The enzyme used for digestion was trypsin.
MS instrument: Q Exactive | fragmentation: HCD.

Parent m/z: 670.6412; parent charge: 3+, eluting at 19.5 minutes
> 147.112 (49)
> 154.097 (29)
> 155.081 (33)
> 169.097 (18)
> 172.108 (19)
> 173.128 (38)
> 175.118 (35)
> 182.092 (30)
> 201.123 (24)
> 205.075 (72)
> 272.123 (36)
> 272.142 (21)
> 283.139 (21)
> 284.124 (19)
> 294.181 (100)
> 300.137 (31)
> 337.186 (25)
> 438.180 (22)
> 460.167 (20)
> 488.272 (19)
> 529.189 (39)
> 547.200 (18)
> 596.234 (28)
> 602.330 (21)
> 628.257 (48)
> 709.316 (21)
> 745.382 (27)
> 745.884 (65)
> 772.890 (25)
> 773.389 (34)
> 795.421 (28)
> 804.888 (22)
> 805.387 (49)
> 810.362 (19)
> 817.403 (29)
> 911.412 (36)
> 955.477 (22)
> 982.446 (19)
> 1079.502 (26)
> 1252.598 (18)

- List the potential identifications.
  [Delta:H(2)C(2)]-LC[Carbamidomethyl]C[Carbamidomethyl]SVPTSPATTIC[Carbamidomethyl]SSDK - fairly confident

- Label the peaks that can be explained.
  147.112 = y1 | 272.142 = a2 | 300.137 = b2 | 460.167 = b3 | 529.189 = b4-H2O | 547.200 = b4 | 596.234 = y5 | 628.257 = b5-H2O | 709.316 = y6 | 810.362 = y7 | 911.412 = y8 | 982.446 = y9 | 1079.502 = y10

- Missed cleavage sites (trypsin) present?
  No missed cleavages.

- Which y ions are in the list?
  y1, y5, y6, y7, y8, y9 and y10.